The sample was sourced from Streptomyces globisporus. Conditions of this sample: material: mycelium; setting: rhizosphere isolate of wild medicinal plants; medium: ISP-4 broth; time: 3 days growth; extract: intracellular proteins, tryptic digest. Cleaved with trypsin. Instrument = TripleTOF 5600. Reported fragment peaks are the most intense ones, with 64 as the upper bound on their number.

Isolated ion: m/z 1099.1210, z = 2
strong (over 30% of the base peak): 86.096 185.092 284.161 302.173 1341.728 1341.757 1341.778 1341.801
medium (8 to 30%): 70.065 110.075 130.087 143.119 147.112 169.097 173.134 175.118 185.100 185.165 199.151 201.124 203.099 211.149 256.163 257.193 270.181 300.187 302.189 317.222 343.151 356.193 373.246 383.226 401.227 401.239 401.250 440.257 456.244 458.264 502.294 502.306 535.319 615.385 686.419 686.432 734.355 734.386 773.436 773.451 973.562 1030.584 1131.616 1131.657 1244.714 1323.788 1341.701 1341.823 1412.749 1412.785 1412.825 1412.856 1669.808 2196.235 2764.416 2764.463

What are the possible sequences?
#1 TTVVIGVDAPLTGSLSALGQGIK (0.99)

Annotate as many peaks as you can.
70.07	Imm-P
86.10	Imm-L/I
130.09	y1-NH3
147.11	y1
169.10	int. AP
185.09	b2-H2O
201.12	int. TV
203.10	b2
270.18	int. VIG
284.16	b3-H2O
300.19	y3-NH3
302.17	b3
317.22	y3
356.19	int. LGQG
373.25	a4
383.23	b4-H2O
401.24	b4
456.24	int. PLTGS
502.29	y5
615.39	y6
686.42	y7
773.45	y8
973.56	y10
1030.58	y11
1131.66	y12
1244.71	y13
1323.79	y14-H2O
1341.78	y14
1412.83	y15